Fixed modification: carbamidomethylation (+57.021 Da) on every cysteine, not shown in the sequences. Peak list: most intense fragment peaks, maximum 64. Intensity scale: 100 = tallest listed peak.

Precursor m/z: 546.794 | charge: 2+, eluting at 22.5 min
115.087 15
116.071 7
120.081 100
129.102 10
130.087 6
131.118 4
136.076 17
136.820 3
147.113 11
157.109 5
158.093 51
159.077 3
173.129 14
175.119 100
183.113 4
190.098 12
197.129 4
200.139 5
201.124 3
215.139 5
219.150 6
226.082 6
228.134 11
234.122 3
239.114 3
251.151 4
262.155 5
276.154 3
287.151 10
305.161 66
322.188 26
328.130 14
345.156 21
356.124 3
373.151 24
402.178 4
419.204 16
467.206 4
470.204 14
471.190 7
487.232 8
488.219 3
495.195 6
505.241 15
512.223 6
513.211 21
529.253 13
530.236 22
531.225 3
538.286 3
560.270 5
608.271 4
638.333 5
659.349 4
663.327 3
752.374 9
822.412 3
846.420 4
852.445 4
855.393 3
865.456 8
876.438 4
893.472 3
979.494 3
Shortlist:
#1 LNINNSYVR (favoured)
#2 LNINACLFK (outside chance)
More than one peptide fits the precursor and some of the fragments.
Precursor neutral mass: 1091.573 Da
Ion assignments for the leading candidate:
* 175.119 = y1
* 638.333 = y5
* 752.374 = y6
* 865.456 = y7
* 979.494 = y8
* 228.134 = b2
* 157.109 = y1-H2O
* 158.093 = y1-NH3
* 200.139 = a2
* 538.286 = precursor-NH3++
* 136.076 = imm(Y)

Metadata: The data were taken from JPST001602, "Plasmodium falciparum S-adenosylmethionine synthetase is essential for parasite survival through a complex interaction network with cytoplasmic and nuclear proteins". Sample conditions: organism: Plasmodium falciparum; strain: NF54; extract: streptavidin pull-down of biotinylated proteins; method: nanoLC-MS/MS Orbitrap Exploris 480 DDA positive mode. Digestion enzyme: trypsin. Fragmentation was carried out by HCD.